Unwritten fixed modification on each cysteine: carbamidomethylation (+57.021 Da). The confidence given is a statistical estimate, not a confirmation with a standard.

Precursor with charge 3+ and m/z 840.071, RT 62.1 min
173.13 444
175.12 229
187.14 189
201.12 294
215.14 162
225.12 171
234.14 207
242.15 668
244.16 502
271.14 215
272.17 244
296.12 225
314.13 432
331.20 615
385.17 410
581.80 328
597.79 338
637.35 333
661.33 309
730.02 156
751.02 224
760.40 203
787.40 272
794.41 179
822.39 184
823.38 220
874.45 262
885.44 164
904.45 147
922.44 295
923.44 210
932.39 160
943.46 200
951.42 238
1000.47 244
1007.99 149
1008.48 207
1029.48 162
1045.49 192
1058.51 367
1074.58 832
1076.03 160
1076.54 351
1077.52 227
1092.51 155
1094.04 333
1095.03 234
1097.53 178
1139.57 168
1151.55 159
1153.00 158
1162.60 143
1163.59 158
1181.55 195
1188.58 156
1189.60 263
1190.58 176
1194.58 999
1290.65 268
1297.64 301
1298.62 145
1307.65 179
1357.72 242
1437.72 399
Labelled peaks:
244.16  y2
314.13  b3-H2O
385.17  b4-H2O
597.79  y10++
885.44  y7
943.46  y16++
1000.47  y8
1007.99  y17++
1058.51  y18++
1094.04  y19++
1097.53  y9
1194.58  y10
1290.65  y11-NH3
1307.65  y11
Assignment: [+42.0106]-TSTATESSEFKLPPDHEFVEPK (0.90)
Explained intensity: 27% | Organism: Nasonia vitripennis | Neutral mass: 2517.191 Da | Order taken from the database: T1-T3, S7-K11, H16-E20, P21-K22

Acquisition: The specimen is from Nasonia vitripennis. The digesting enzyme was trypsin. Mass spectrometer used: Q Exactive HF.